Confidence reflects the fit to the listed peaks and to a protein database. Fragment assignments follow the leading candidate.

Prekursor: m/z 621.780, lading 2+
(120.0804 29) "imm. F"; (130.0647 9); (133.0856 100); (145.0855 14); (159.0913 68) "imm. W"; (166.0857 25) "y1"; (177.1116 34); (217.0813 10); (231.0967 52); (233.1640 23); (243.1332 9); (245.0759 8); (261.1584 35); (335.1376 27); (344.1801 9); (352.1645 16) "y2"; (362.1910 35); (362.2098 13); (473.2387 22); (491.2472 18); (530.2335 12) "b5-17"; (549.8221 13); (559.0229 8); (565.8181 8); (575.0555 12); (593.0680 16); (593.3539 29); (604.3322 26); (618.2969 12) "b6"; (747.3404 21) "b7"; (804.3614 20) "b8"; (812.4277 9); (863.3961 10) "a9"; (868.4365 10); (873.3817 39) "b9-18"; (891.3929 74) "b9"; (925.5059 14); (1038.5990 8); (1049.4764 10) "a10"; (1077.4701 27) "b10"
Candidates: {"ARFDGAEGSWF": "99%"}
PTMs: none
Backbone bonds with an ion: 5 of 10
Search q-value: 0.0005
From protein: Rho guanine nucleotide exchange factor 1 (ARHGEF1, Q92888)
Protein positions: 498-508
Neutral mass: 1241.545 Da
Stretches of unproven order: A1-A6

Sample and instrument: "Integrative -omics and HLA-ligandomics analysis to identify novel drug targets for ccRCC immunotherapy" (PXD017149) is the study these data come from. The sample was taken from Homo sapiens. Recorded for this sample: material: tumor tissue; clinical group: clear cell renal cell carcinoma; extract: HLA class I peptides (W6/32 immunoprecipitation). The peptides under study were measured in the absence of a protease digestion step. Fragment spectra were generated by HCD and measured on LTQ Orbitrap.